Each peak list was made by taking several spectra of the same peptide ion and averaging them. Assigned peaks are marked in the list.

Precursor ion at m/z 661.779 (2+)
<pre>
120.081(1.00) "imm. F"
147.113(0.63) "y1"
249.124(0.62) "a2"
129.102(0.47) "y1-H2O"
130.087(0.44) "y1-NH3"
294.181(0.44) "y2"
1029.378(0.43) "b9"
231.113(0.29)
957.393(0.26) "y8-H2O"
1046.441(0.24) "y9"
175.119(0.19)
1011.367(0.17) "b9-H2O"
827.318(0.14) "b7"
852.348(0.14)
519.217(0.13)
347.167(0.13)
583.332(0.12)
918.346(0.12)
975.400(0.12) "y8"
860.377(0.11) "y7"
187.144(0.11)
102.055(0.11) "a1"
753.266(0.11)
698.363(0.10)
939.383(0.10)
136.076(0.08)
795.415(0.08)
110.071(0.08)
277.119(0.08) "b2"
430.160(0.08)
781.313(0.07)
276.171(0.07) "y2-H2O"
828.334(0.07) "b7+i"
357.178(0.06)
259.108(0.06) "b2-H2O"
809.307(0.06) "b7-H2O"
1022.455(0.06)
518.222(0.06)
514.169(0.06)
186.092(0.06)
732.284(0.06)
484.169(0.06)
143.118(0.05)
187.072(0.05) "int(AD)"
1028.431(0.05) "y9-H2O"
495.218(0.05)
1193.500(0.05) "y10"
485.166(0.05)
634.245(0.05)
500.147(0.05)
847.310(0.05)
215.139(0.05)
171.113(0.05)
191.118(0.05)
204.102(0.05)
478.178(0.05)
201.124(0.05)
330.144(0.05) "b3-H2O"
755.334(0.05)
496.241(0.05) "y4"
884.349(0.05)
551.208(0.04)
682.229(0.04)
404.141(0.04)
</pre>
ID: EFADNLDSDFK plus a sodium ion in place of a proton (+21.982 Da), site not determined
Confidence in the match: 99%
Taxon: Escherichia coli

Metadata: In terms of species, the sample is from Escherichia coli. The fragments were produced by HCD.